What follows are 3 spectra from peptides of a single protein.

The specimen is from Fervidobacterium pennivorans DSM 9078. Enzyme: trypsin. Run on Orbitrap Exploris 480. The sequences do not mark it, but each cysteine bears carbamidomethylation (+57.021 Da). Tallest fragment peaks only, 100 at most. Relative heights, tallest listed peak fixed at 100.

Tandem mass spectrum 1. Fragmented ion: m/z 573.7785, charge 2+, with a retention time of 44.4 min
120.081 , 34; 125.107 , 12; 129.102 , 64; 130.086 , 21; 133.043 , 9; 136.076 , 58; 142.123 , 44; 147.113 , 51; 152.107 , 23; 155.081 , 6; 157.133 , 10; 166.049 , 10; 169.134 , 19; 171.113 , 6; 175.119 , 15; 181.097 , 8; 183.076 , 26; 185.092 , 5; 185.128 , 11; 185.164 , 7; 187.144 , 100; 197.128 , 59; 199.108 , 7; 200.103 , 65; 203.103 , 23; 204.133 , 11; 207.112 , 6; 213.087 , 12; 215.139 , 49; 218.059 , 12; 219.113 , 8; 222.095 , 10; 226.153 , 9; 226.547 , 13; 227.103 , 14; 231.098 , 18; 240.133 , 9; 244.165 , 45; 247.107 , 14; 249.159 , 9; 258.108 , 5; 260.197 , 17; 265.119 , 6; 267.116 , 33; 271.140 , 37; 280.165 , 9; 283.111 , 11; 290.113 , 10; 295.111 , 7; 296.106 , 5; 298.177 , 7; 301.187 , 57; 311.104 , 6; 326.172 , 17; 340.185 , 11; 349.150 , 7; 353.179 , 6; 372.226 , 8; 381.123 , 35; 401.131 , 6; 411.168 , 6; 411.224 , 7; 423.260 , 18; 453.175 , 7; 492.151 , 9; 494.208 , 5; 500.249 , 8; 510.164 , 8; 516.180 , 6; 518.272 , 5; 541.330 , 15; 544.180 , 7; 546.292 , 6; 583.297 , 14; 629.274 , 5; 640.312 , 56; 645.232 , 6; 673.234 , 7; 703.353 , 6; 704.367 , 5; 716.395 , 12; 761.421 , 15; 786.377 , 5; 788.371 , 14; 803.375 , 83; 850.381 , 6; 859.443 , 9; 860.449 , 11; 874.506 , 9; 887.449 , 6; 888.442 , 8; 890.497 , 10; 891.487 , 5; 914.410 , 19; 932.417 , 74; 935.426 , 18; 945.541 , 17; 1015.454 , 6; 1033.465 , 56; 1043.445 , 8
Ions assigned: 147.113 y(1) +K | 260.197 y(2) +I | 423.260 y(3) +Y | 640.312 y(5) +GC | 803.375 y(6) +Y | 932.417 y(7) +E | 1033.465 y(8) +T | 215.139 b(2) +LT | 129.102 y(1)-H2O | 130.086 y(1)-NH3 | 914.410 y(7)-H2O | 1015.454 y(8)-H2O | 197.128 b(2)-H2O | 326.172 b(3)-H2O | 187.144 a(2) | 381.123 internal YGC | 494.208 internal GCYI | 510.164 internal EYGC | 133.043 C(cam) immonium | 136.076 Y immonium
First choice: LTEYGCYIK (high)

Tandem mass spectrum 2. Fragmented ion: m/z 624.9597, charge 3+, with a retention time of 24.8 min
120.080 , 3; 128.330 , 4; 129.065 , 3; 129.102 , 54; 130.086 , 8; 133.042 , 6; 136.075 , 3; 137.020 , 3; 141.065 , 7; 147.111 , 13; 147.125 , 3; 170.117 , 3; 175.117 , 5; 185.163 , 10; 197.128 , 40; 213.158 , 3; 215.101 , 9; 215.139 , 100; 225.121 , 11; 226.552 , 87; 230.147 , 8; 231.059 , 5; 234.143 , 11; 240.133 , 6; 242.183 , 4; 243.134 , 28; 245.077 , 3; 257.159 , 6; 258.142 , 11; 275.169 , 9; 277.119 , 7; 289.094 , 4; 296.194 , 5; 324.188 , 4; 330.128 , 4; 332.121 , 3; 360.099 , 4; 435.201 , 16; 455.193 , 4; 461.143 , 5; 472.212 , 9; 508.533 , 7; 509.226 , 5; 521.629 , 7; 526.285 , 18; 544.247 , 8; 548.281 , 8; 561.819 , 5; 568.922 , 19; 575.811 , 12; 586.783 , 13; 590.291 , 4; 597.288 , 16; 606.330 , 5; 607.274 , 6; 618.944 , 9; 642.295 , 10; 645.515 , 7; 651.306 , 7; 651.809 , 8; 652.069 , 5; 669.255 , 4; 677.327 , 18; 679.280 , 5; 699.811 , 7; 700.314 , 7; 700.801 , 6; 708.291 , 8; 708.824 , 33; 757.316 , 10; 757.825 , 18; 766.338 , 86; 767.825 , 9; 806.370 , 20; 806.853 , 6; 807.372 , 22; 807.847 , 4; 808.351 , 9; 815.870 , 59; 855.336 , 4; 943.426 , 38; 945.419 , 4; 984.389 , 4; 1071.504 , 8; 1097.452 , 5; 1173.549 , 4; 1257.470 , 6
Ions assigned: 147.111 y(1) +K | 275.169 y(2) +Q | 435.201 y(3) +C | 548.281 y(4) +L | 677.327 y(5) +E | 806.370 y(6) +E | 943.426 y(7) +H | 472.212 y(7)^2+ | 1071.504 y(8) +K | 586.783 y(9)^2+ +T | 651.306 y(10)^2+ +E | 708.824 y(11)^2+ +D | 766.338 y(12)^2+ +D | 815.870 y(13)^2+ +V | 544.247 y(13)^3+ | 243.134 b(2) +EL | 129.102 y(1)-H2O | 130.086 y(1)-NH3 | 257.159 y(2)-H2O | 258.142 y(2)-NH3 | 642.295 y(10)-H2O^2+ | 699.811 y(11)-H2O^2+ | 700.314 y(11)-NH3^2+ | 757.825 y(12)-NH3^2+ | 806.853 y(13)-H2O^2+ | 807.372 y(13)-NH3^2+ | 225.121 b(2)-H2O | 324.188 b(3)-H2O | 215.139 a(2) | 618.944 precursor-H2O^3+ | 185.163 internal LV-CO | 213.158 internal LV | 215.101 internal VD | 230.147 internal TK | 231.059 internal DD | 245.077 internal DE | 289.094 internal CQ | 330.128 internal VDD | 133.042 C(cam) immonium | 651.809 y(10)^2+ isotope
First choice: ELVDDETKHEELCQK (high)

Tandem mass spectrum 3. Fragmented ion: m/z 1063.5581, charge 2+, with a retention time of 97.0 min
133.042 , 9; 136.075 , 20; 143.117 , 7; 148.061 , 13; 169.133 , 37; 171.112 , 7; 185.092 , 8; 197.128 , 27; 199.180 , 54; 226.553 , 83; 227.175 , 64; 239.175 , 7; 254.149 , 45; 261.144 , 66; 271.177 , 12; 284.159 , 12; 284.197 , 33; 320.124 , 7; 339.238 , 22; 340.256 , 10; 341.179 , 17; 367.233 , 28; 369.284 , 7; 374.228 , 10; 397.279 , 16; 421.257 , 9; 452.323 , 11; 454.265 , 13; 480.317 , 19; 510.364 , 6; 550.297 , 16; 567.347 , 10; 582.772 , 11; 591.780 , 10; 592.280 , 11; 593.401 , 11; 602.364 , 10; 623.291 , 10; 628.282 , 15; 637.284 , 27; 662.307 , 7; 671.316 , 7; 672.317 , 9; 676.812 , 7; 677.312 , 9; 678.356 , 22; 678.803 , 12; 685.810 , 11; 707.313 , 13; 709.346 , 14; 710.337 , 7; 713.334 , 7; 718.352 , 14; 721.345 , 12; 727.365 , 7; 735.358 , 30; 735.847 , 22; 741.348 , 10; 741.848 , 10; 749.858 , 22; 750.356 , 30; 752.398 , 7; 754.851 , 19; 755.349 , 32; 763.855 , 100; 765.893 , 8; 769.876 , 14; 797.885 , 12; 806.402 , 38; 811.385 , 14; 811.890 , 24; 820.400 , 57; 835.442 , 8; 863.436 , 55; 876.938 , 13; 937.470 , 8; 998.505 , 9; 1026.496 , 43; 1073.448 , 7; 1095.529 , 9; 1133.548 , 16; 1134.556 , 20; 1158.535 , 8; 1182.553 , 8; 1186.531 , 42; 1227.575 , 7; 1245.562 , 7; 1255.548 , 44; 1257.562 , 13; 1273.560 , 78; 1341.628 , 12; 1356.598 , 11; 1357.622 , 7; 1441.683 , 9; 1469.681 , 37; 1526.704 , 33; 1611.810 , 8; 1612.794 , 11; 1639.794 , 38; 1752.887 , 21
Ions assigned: 148.061 y(1) +E | 261.144 y(2) +L | 374.228 y(3) +I | 171.112 b(2) +LG | 284.197 b(3) +L | 421.257 b(4) +H | 550.297 b(5) +E | 678.356 b(7) +GA | 863.436 b(9) +GQ | 1026.496 b(10) +Y | 1186.531 b(11) +C | 1273.560 b(12) +S | 637.284 b(12)^2+ | 685.810 b(13)^2+ +P | 1469.681 b(14) +V | 1526.704 b(15) +G | 763.855 b(15)^2+ | 1639.794 b(16) +L | 820.400 b(16)^2+ | 1752.887 b(17) +I | 876.938 b(17)^2+ | 1255.548 b(12)-H2O | 628.282 b(12)-H2O^2+ | 676.812 b(13)-H2O^2+ | 754.851 b(15)-H2O^2+ | 755.349 b(15)-NH3^2+ | 811.385 b(16)-H2O^2+ | 811.890 b(16)-NH3^2+ | 143.117 a(2) | 835.442 a(9) | 998.505 a(10) | 1158.535 a(11) | 1245.562 a(12) | 1441.683 a(14) | 169.133 internal PV-CO | 185.092 internal SP | 197.128 internal PV | 199.180 internal LI-CO | 227.175 internal LI | 254.149 internal PVG | 284.159 internal SPV | 340.256 internal LII | 341.179 internal SPVG | 367.233 internal PVGL | 397.279 internal GLII | 480.317 internal PVGLI | 593.401 internal PVGLII | 133.042 C(cam) immonium | 136.075 Y immonium | 677.312 b(13)-H2O^2+ isotope
First choice: LGLHEGAGQYCSPVGLIILE (fairly high)

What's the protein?
Iron-only hydrogenase system regulator (Ferpe_0286, H9UA84).

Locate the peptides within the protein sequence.
LTEYGCYIK (29-37), LGLHEGAGQYCSPVGLIILE (40-59), ELVDDETKHEELCQK (59-73).

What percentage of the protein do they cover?
Coverage = 43/89 residues = 48%.